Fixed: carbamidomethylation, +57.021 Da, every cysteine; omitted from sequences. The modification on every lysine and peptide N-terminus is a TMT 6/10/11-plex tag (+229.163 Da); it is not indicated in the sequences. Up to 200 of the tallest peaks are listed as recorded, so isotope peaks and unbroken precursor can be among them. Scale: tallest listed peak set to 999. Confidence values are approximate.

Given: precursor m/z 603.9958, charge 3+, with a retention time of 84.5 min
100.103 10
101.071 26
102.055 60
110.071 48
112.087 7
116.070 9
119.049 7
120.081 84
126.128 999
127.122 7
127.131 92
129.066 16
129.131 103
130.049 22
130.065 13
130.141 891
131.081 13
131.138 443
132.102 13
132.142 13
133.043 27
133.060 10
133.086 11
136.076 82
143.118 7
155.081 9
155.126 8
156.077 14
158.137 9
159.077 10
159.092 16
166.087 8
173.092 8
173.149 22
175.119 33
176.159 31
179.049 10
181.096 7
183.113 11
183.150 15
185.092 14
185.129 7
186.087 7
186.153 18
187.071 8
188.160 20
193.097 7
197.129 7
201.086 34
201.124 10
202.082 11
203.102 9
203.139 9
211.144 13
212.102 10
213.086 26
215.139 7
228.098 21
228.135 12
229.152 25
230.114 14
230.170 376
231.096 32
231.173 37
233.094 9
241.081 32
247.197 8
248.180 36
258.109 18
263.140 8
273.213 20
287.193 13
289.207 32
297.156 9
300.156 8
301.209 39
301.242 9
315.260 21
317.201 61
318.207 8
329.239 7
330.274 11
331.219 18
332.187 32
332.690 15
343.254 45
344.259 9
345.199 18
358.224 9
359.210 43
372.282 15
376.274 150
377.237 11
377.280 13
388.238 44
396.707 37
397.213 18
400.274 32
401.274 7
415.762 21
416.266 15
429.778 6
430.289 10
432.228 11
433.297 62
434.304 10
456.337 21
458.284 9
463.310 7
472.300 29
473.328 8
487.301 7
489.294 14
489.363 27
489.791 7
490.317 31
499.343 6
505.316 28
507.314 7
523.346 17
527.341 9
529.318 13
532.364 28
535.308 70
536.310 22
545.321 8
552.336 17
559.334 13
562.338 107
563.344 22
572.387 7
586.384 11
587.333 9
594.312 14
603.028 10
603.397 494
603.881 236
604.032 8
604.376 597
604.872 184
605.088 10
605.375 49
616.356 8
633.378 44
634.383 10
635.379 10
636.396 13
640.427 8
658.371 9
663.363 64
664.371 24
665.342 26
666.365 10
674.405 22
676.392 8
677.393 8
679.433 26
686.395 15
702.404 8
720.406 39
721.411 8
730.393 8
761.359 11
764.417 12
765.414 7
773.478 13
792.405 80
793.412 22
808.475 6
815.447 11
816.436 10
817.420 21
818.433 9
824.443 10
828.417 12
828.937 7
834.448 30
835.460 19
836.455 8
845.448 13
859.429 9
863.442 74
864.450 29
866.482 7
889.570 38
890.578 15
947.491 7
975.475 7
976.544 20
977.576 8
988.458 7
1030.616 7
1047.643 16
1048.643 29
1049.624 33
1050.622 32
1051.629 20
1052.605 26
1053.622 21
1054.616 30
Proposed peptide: SAFQEALNSAGEK
Conf.: 99%
Other candidates: nothing close
Cleavages seen: 12 of 12 | Protein's organism: Equus caballus | Observed mass: 1808.966 Da | Stretches of unproven order: none
Ions assigned: reporter at 126.13, reporter at 130.14, reporter at 131.14, cleaved tag at 230.17, y1 at 376.27, y3 at 562.34, reporter at 129.13, reporter at 127.13, Imm-F at 120.08, b5 at 792.41, b6 at 863.44, b3 at 535.31, b4 at 663.36, b1 at 317.20, Imm-E at 102.06, y4 at 633.38, b2 at 388.24, y5 at 720.41, cleaved tag M+1 at 231.17, a1 at 289.21, y6 at 834.45, b6 M+1 at 864.45, y2 at 505.32, Imm-Q at 101.07, b4 M+1 at 664.37, b5 M+1 at 793.41, y3 M+1 at 563.34, b3 M+1 at 536.31, y6-NH3 at 817.42, internal-AGE at 258.11, y1 M+1 at 377.28, reporter M+1 at 132.14, a5 at 764.42, y6-H2O at 816.44, y4 M+1 at 634.38, y5 M+1 at 721.41, b1 M+1 at 318.21, y2-H2O at 487.30, a3 at 507.31, reporter at 127.12, a5 M+1 at 765.41

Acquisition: Biological source: Equus caballus. Experimental condition: material: saliva; mixed conditions: acute abdominal disease and healthy horses with pooled internal standard. The protease used was trypsin. Source instrument: Q Exactive Plus.